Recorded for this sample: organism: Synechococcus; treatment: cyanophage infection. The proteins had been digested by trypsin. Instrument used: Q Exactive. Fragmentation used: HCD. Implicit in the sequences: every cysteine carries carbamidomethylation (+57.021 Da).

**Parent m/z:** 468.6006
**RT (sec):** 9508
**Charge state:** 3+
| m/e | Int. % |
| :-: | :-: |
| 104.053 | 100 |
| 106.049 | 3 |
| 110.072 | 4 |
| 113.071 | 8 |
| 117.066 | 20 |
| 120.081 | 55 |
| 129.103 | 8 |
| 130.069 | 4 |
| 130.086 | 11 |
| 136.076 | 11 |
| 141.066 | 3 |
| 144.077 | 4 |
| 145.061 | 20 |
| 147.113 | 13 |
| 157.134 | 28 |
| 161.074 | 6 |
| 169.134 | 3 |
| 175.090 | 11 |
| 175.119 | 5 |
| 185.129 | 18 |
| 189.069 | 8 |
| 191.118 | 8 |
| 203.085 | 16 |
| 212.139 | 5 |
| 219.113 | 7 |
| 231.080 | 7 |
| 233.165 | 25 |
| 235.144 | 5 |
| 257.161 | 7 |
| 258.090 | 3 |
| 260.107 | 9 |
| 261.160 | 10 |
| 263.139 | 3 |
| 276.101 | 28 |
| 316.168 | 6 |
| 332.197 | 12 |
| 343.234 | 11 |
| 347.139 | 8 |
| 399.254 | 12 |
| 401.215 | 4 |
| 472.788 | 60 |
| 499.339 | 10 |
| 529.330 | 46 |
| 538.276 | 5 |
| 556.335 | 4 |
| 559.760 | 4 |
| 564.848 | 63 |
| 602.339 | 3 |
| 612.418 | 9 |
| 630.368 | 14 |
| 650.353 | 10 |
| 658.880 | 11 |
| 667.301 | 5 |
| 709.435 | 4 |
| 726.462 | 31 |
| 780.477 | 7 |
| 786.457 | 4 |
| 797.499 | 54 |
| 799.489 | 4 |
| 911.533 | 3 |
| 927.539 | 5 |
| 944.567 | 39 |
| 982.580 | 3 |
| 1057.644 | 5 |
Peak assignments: y1 = 147.113, y3 = 343.234, y4 = 499.339, y5 = 612.418, y6 = 726.462, y7 = 797.499, y7²⁺ = 399.254, y8 = 944.567, y8²⁺ = 472.788, y9 = 1057.644, y9²⁺ = 529.330, y10²⁺ = 564.848, y11²⁺ = 630.368, y12²⁺ = 658.880, b2 = 145.061, b3 = 276.101, b4 = 347.139, y1-H2O = 129.103, y1-NH3 = 130.086, y6-NH3 = 709.435, y7-NH3 = 780.477, y8-NH3 = 927.539, y10-NH3²⁺ = 556.335, b3-H2O = 258.090, a2 = 117.066, internal-AL-CO = 157.134, internal-GM-CO = 161.074, internal-MA-CO = 175.090, internal-AL = 185.129, internal-GM = 189.069, internal-FA-CO = 191.118, internal-MA = 203.085, internal-FA = 219.113, internal-LF-CO = 233.165, internal-GMA = 260.107, internal-LF = 261.160, internal-MAL = 316.168, internal-ALF = 332.197, Imm-M = 104.053, Imm-F = 120.081
Peptide matches:
* SGMALFANLRPVK (99%)
Mods: none; Monoisotopic mass: 1402.7755 Da